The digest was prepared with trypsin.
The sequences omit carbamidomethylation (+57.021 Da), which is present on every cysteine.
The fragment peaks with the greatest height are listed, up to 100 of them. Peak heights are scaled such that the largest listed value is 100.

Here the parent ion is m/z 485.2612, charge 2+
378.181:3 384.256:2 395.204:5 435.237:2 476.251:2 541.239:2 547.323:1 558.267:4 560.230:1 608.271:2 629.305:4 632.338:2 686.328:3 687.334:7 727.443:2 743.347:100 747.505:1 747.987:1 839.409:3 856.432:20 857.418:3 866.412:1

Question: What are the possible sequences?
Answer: ILGGAYGYR
How sure: 99%

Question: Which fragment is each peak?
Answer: y(3)-NH3 378.181 | y(3) 395.204 | p-H2O²⁺ 476.251 | y(4)-NH3 541.239 | y(4) 558.267 | y(5) 629.305 | b(7) 632.338 | y(6) 686.328 | y(7) 743.347 | y(8)-NH3 839.409 | y(8) 856.432

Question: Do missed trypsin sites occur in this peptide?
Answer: Zero missed sites.